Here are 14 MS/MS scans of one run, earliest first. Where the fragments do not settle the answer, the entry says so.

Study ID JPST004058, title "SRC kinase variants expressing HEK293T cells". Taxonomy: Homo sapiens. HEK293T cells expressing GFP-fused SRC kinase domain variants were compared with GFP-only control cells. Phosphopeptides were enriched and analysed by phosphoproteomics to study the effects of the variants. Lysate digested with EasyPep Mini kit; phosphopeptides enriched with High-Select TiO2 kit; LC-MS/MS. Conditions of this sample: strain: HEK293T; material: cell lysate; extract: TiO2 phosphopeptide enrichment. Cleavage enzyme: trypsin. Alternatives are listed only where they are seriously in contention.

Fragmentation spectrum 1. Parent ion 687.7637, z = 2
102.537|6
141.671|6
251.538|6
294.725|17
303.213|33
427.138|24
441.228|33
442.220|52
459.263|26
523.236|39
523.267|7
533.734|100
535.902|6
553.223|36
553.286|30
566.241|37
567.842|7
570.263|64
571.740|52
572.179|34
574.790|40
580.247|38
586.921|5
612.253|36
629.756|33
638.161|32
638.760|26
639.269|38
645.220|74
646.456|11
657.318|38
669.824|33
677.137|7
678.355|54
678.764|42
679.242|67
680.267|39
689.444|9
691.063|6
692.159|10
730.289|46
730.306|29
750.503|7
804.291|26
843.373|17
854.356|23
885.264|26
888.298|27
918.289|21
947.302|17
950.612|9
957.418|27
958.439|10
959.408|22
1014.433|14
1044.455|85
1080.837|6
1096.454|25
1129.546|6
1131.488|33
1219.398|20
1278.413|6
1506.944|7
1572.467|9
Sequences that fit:
1. Y(+79.97)SSNLC(+57.02)EHER (99%)
Monoisotopic mass: 1373.5071 Da; Intensity explained: 32%; Residues the ladder does not order: H8-R10
Matched peaks: y8 (1044.46); b5 (645.22); parent-NH3++ (679.24); y4 (570.26); y5 (730.29); parent-H2O++ (678.76); y9++ (566.24); y3 (441.23); y9 (1131.49); y7 (957.42); parent-H3PO4++ (638.76); int C(+57.02)EH (427.14); y6 (843.37)

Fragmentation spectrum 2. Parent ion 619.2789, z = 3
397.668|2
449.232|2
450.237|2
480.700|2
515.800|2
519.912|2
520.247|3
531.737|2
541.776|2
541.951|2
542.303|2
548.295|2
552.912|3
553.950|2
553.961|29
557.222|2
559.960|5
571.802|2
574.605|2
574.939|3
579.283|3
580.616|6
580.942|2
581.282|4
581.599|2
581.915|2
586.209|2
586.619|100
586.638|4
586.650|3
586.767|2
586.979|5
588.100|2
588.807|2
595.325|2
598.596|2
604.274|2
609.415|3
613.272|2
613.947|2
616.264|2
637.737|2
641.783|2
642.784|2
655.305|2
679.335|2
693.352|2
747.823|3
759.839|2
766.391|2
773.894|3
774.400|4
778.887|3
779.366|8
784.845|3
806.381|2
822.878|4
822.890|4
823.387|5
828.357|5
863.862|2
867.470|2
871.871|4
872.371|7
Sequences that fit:
1. LSSLRAS(+79.97)TSKS(+79.97)ESSQK (20%)
2. LSSLRAS(+79.97)TS(+79.97)KSESSQK (15%)
3. LSSLRASTS(+79.97)KS(+79.97)ESSQK (10%)
4. LSSLRAST(+79.97)SKS(+79.97)ESSQK (5%)
The doubt is over which residue is modified.
Matched peaks, assuming the first: parent-H3PO4+++ (586.62); y14-H3PO4++ (779.37); y15++ iso1 (872.37); y14++ (828.36); y15++ (871.87); y15-H3PO4++ (822.88); y13++ (784.85); b13++ (747.82); y8++ (480.70); parent-H2O+++ (613.27); b15-H3PO4++ (806.38); b12-H3PO4++ (655.31); y4 (449.23)

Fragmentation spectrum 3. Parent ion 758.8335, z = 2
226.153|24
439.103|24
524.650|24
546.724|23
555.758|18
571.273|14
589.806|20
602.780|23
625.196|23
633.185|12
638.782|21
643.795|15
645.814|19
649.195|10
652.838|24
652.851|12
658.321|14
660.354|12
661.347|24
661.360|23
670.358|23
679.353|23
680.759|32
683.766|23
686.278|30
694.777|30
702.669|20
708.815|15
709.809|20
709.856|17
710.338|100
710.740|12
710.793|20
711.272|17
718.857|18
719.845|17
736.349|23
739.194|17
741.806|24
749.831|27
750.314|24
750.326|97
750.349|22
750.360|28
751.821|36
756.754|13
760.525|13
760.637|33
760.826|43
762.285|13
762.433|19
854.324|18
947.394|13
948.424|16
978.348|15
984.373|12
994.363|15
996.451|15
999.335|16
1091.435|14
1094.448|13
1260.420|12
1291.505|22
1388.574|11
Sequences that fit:
1. KPESEGY(+79.97)LQEEK (90%)
Monoisotopic mass: 1515.6494 Da; Intensity explained: 15%; Residues the ladder does not order: E3-E5, G6-K12
Matched peaks: y11-NH3++ (686.28); y11++ (694.78); parent-H2O++ (749.83); b2 (226.15); parent-NH3++ (750.31); y10 (1291.51); parent-H3PO4++ (709.86); b5 (571.27); b9-H2O (1094.45); y11 (1388.57)

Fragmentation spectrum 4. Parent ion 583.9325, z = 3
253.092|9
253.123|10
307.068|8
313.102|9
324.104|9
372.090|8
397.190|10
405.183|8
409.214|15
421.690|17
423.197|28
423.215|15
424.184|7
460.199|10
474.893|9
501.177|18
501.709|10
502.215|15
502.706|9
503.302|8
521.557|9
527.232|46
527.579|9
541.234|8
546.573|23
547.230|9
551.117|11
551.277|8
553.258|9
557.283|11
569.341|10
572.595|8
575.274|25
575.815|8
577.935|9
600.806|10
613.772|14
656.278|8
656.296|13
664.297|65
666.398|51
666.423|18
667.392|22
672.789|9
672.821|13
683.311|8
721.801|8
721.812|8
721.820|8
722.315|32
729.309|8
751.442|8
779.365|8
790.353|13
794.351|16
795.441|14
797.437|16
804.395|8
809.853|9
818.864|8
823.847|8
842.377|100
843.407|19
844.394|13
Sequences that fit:
1. LGHDPY(+79.97)RLGHDAYR (98%)
Monoisotopic mass: 1748.7784 Da; Intensity explained: 25%; Residues the ladder does not order: P5-R7, L8-H10, A12-R14
Matched peaks: y10++ (664.30); y12+++ (527.23); b4 (423.20); y3 (409.21); b10++ (613.77); y12++ (790.35); b7++ (460.20); parent-H2O+++ (577.94); y13-H2O++ (809.85); b4-H2O (405.18); y13++ (818.86); y11++ (721.81); parent-H3PO4+++ (551.28)

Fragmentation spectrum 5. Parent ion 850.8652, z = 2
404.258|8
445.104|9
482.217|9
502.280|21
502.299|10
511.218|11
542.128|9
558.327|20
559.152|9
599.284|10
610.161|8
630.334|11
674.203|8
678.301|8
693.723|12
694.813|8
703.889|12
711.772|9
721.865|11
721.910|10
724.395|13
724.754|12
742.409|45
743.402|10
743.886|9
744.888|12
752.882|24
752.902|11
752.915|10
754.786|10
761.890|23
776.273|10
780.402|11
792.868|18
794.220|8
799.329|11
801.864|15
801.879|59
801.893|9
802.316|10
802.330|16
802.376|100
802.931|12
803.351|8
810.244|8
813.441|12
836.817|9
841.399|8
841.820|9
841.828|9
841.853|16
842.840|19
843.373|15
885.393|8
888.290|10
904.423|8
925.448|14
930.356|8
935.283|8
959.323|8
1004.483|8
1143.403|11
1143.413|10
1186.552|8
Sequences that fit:
1. NSY(+79.97)NNSQAPSPGLGSK (85%)
Monoisotopic mass: 1699.7203 Da; Intensity explained: 26%; Residues the ladder does not order: N1-Y3, N5-Q7, P9-S10, P11-G12, L13-K16
Matched peaks: parent-H3PO4++ (801.88); y8 (742.41); y6 (558.33); parent-H2O++ (841.85); y8-H2O (724.40); y9 (813.44); b7 (888.29); b10 (1143.41); b3 (445.10); b4-NH3 (542.13); b4 (559.15); b8 (959.32); y4 (404.26)

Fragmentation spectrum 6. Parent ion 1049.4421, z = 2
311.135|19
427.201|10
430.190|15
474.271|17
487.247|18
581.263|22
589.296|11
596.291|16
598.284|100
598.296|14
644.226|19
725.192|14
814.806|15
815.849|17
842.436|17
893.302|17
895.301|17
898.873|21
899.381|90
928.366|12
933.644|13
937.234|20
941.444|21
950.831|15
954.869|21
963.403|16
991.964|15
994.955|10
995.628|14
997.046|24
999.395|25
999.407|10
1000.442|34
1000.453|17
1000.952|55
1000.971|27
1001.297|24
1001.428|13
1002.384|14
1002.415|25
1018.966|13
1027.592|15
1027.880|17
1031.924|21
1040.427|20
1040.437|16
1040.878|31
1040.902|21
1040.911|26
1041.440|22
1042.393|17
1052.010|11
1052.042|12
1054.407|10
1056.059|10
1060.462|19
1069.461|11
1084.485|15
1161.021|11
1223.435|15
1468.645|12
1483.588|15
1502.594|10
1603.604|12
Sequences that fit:
1. TAEPAQPSSASGS(+79.97)GNSDDAIR (35%)
2. TAEPAQPSSASGSGNS(+79.97)DDAIR (30%)
3. TAEPAQPSSAS(+79.97)GSGNSDDAIR (20%)
The doubt is over which residue is modified.
Matched peaks, assuming the first: b6 (598.28); parent-NH3++ (1040.91); b6-NH3 (581.26); y18++ (898.87); y19-NH3++ (954.87); y11-H3PO4 (1060.46); y4 (474.27); parent-H3PO4++ (1000.45); y19++ (963.40); parent-H2O++ (1040.44); b12 (1084.49); y15-NH3 (1483.59); y5 (589.30)

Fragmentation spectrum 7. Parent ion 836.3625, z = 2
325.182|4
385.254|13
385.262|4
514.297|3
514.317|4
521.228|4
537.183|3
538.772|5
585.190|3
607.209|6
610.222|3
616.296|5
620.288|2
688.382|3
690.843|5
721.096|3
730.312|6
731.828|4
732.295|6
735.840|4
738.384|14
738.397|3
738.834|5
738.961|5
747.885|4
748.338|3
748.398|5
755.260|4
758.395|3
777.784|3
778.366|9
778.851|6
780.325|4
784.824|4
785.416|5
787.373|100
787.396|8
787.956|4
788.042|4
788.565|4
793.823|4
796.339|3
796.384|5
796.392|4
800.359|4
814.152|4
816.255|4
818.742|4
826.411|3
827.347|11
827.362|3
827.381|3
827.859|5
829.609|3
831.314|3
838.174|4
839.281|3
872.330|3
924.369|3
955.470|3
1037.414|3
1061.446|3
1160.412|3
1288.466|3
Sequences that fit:
1. LPNS(+79.97)KQS(+79.97)QDEPLR (90%)
Monoisotopic mass: 1670.7066 Da; Intensity explained: 37%; Residues the ladder does not order: L1-N3, S4-K5, S7-D9, P11-R13
Matched peaks: parent-H3PO4++ (787.37); y3 (385.25); parent-NH3++ (827.86); b3 (325.18); y4 (514.30); y7 (924.37); y7-H3PO4 (826.41); parent-H2O++ (827.36); b6 (748.34); b5 (620.29)

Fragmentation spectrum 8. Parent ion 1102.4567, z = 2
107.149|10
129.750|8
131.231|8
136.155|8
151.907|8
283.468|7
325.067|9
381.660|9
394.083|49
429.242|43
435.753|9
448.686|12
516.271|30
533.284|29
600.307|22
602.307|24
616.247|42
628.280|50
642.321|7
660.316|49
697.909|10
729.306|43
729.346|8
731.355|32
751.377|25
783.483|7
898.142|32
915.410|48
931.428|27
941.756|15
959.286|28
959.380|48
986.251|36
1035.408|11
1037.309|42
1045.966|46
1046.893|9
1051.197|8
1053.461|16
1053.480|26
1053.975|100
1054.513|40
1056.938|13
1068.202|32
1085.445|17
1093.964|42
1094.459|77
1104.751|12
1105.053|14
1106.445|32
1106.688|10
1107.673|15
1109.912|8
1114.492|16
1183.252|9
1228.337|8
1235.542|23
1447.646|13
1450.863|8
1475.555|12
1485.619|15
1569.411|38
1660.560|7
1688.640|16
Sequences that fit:
1. LSSEVSGSGS(+79.97)GNFGEEGNPQGK (50%)
2. LSSEVSGS(+79.97)GSGNFGEEGNPQGK (30%)
3. LSSEVS(+79.97)GSGSGNFGEEGNPQGK (10%)
The doubt is over which residue is modified.
Matched peaks, assuming the first: b7 (660.32); y9 (915.41); y4 (429.24); y6 (600.31); y17 (1688.64); parent-H3PO4++ (1053.46); b15 (1475.56); y7 (729.35)

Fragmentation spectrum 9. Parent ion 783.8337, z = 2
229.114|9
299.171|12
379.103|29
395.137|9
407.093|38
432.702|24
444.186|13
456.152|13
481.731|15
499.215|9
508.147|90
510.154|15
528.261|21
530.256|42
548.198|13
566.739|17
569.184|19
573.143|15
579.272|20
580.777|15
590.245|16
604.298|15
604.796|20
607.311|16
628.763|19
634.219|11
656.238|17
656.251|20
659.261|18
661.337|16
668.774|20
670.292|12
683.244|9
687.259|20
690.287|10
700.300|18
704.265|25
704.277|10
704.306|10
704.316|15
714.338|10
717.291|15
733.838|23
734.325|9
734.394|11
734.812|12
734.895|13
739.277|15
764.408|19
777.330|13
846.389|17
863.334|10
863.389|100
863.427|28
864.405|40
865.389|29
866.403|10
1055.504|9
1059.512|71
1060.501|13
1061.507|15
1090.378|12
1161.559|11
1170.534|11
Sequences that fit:
1. Y(+79.97)YTPVPC(+57.02)ESATAK (55%)
2. YY(+79.97)TPVPC(+57.02)ESATAK (35%)
The doubt is over which residue is modified.
Matched peaks, assuming the first: y8 (863.39); b3 (508.15); y10 (1059.51); y10++ (530.26); b2 (407.09); a2 (379.10); b5 (704.27); y11++ (580.78); y9++ (481.73); b8 (1090.38)

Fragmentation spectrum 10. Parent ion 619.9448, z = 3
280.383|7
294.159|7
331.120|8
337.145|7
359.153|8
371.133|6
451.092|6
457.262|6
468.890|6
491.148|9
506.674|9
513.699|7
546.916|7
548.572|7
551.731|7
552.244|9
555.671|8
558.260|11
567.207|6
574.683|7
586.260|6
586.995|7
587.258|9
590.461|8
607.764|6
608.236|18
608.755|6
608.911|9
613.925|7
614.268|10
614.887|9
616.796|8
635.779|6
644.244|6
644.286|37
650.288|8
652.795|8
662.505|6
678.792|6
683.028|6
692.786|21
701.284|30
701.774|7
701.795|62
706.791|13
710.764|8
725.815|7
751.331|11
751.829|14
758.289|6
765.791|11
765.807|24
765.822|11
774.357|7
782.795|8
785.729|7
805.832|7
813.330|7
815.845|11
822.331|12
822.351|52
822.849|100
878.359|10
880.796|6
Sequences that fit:
1. TIIEWSESHDRGY(+79.97)GK (90%)
Monoisotopic mass: 1856.8094 Da; Intensity explained: 33%; Residues the ladder does not order: S6-K15
Matched peaks: y13++ iso1 (822.85); y13++ (822.35); y11++ (701.28); y12++ (765.81); y10++ (608.24); parent-NH3+++ (614.27); y13-H2O++ (813.33); y14+++ (586.26); b4 (457.26); y6-NH3 (758.29)

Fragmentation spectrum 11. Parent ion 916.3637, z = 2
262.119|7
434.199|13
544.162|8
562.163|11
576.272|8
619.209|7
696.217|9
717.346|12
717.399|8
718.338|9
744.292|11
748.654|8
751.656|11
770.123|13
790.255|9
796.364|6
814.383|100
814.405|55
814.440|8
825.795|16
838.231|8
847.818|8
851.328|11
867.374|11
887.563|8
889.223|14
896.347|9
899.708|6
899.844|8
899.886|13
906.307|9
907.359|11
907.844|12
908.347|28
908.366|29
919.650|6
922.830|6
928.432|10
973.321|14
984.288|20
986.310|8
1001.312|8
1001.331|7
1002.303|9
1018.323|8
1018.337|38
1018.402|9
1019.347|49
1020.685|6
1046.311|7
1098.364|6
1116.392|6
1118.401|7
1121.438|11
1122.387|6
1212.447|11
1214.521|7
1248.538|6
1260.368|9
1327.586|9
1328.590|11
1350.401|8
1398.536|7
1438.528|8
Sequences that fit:
1. FNY(+79.97)GGGNNNPPWGSDR (99%)
Monoisotopic mass: 1830.7111 Da; Intensity explained: 36%; Residues the ladder does not order: F1-N2, G5-N7, G13-R16
Matched peaks: y7 (814.38); b9 (1018.34); y4 (434.20); parent-NH3++ (907.84); y13 iso1 (1328.59); b4 (562.16); parent-H3PO4++ (867.37); parent-H2O++ (907.36); b11 (1212.45); y8 (928.43); b7 (790.26); y13 (1327.59); b4-H2O (544.16); b13-NH3 (1438.53); b9-NH3 (1001.31); b2 (262.12); b12 (1398.54); y7-H2O (796.36); b10-NH3 (1098.36)

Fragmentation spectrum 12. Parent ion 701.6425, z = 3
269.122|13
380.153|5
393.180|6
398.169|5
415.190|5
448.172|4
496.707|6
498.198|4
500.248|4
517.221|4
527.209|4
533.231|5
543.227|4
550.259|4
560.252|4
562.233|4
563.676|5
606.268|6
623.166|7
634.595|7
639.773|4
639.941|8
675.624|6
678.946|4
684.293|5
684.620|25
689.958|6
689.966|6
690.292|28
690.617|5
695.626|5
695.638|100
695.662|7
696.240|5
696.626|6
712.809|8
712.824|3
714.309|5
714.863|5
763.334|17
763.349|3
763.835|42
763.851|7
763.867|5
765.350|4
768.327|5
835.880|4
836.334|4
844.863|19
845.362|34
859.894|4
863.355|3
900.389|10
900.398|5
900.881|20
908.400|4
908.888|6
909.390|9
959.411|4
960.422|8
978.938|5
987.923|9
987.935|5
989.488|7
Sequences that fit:
1. QGTQYTFSSIEREEY(+79.97)GK (80%)
Matched peaks: parent-H2O+++ (695.64); y13++ iso1 (845.36); y13++ (844.86); y12++ (763.33); b3-H2O (269.12); y14-NH3++ (900.39); y16++ (987.92); y14++ iso1 (909.39); y15+++ (639.94); y11++ (712.81); y14++ (908.89); b4-NH3 (398.17); b4 (415.19); y16-H2O++ (978.94); b5-H2O (560.25); y13-NH3++ (836.33); y15++ (959.41); y8-H2O++ (543.23)

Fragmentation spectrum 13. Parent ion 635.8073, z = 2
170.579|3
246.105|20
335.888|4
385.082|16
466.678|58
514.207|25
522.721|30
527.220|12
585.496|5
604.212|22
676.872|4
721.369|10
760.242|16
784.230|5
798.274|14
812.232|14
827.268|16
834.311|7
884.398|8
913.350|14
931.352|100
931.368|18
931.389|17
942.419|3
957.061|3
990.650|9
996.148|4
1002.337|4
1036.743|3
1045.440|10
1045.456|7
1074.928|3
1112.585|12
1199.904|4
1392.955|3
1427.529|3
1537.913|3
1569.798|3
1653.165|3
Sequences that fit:
1. IILPTEEGY(+79.97)R (90%)
Monoisotopic mass: 1269.6006 Da; Intensity explained: 38%; Residues the ladder does not order: T5-E6, E7-R10
Matched peaks: y7 (931.35); y8++ (522.72); y8-NH3++ (514.21); y4 (604.21); y7-H2O (913.35); y6 (834.31)

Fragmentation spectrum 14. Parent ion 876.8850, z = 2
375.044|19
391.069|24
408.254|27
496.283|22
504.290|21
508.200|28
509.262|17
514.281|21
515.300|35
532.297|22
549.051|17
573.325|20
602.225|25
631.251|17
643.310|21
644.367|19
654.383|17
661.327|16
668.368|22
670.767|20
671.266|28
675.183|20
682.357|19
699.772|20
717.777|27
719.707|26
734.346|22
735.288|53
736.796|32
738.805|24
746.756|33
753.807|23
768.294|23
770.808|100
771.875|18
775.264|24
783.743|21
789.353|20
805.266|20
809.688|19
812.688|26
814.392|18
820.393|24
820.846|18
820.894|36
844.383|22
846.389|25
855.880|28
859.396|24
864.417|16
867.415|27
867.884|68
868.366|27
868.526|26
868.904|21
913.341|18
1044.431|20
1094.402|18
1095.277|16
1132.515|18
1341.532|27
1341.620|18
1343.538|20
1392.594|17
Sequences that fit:
1. IVAETM(+15.99)NNY(+79.97)LFGER (75%)
2. IVAET(+79.97)M(+15.99)NNYLFGER (15%)
The doubt is over which residue is modified.
Matched peaks, assuming the first: y12++ (770.81); parent-H2O++ (867.88); y11++ (735.29); y10++ iso1 (671.27); parent-NH3++ (868.37); y12-CH4SO++ (738.81); b5-H2O (496.28); b5 (514.28); b6-H2O (643.31); y10++ (670.77); b11 (1392.59); b6 (661.33)